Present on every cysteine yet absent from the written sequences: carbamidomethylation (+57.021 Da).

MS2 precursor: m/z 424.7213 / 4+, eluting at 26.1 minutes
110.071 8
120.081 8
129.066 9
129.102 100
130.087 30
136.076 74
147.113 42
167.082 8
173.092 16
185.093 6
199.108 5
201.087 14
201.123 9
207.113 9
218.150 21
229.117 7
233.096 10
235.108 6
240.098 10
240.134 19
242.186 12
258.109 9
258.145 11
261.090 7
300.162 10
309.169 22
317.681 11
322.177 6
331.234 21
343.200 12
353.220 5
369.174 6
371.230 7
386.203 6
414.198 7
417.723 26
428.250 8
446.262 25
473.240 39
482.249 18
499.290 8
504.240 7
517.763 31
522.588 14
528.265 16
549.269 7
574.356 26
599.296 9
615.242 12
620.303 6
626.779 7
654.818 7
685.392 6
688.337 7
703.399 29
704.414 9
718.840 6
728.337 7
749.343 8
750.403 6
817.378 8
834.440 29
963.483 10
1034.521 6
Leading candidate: LKEQYAEMEKDLAK, 0.99
Modifications: none | Chemical formula: C74H122N18O25S | Share of listed intensity explained: 80% | Bond coverage: 13 of 13 | Observed mass: 1694.856 Da
Peak identities: {"y1-H2O": 129.102, "Imm-Y": 136.076, "y1": 147.113, "y8-H2O(2+)": 473.240, "y9(2+)": 517.763, "y1-NH3": 130.087, "y6": 703.399, "y7": 834.440, "y7(2+)": 417.723, "y5": 574.356, "y4": 446.262, "y3": 331.234, "y2": 218.150, "KE-H2O internal": 240.134, "y8(2+)": 482.249, "y13(3+)": 528.265, "AE-CO internal": 173.092, "AE internal": 201.087, "y6-H2O(2+)": 343.200, "b2": 242.186, "KE internal": 258.145, "EQ-H2O internal": 240.098, "y8": 963.483, "EM-CO internal": 233.096, "y2-NH3": 201.123, "EQ internal": 258.109, "y10(2+)": 599.296, "YA-CO internal": 207.113, "y4-H2O": 428.250, "b4": 499.290, "y11-NH3(2+)": 654.818, "b3": 371.230, "KEQY internal": 549.269, "DL internal": 229.117, "EM internal": 261.090, "YA internal": 235.108, "KEQ internal": 386.203, "y6-H2O": 685.392, "y12-H2O(2+)": 718.840, "y9": 1034.521, "b3-H2O": 353.220}

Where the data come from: Method used for fragmentation: HCD. Sample: chemically synthesised peptides.